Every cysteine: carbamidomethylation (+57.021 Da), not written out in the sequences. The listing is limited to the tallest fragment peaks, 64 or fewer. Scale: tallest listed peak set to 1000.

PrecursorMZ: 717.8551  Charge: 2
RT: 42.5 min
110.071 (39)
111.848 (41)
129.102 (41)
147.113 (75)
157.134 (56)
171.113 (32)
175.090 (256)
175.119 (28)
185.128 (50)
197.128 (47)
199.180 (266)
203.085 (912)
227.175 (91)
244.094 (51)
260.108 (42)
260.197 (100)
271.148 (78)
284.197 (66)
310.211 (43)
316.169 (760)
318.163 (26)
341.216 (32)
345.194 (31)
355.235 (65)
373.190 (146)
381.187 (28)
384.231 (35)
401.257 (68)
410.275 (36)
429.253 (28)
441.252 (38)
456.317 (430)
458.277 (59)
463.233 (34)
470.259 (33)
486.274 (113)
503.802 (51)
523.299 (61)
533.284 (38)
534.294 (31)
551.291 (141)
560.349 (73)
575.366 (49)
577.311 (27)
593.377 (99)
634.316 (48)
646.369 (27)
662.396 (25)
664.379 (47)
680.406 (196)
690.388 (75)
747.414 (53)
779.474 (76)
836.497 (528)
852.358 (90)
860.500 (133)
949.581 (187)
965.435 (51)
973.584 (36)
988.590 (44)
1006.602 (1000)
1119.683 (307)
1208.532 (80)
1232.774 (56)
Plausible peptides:
1. LINEIEEMGGMAK	90%
Precursor error: +4.3 ppm; Share of listed intensity explained: 10%; Bonds covered: 6 of 12; From protein: Methylmalonyl-CoA mutase, mitochondrial (MMUT, Q9GK13); Precursor neutral mass: 1433.696 Da; Order not shown by the fragments: E6-M8, G9-A12
Assigned peaks: y1-H2O = 129.102; y1 = 147.113; a2 = 199.180; b2 = 227.175; b3 = 341.216; y5 = 463.233; b4 = 470.259; y8 = 852.358; y9 = 965.435; y11 = 1208.532

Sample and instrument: This sample is of Bos taurus origin. The protein sample was treated with trypsin for digestion. The peptide ions were fragmented by HCD; the mass spectrometer was Q Exactive HF.